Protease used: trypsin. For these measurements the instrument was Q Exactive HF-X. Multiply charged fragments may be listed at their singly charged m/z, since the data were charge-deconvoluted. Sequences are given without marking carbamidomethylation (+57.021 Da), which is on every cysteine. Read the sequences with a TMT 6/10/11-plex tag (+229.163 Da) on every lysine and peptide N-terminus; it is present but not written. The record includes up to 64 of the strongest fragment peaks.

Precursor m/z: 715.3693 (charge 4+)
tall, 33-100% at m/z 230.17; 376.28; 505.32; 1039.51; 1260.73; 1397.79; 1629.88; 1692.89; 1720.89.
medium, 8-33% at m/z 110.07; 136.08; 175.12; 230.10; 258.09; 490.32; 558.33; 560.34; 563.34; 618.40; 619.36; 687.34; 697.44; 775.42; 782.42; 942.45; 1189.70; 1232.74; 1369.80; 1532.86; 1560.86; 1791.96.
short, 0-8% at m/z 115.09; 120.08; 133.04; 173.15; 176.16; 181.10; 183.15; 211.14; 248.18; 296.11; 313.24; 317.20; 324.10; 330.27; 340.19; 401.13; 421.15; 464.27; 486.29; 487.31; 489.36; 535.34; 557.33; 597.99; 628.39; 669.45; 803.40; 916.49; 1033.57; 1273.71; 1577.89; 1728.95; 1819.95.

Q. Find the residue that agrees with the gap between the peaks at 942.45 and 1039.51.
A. Delta = 97.06; match: proline (P) (residue mass 97.05).

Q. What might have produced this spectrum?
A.
#1 SFVPDKGAHYCVPCYENK | 0.99

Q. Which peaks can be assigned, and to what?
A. 376.28 y1 | 490.32 y2 | 619.36 y3 | 782.42 y4 | 942.45 y5 | 1039.51 y6 | 317.20 b1 | 464.27 b2 | 563.34 b3 | 775.42 b5 | 1189.70 b7 | 1260.73 b8 | 1397.79 b9 | 1560.86 b10 | 1720.89 b11 | 1819.95 b12 | 558.33 b6-NH3++ | 535.34 a3 | 1232.74 a8 | 1369.80 a9 | 1532.86 a10 | 1692.89 a11 | 1791.96 a12 | 230.10 PC-CO internal | 258.09 PC internal | 296.11 YC-CO internal | 324.10 YC internal | 421.15 PCY internal | 110.07 Imm-H | 120.08 Imm-F | 133.04 Imm-C(cam) | 136.08 Imm-Y | 230.17 whole tag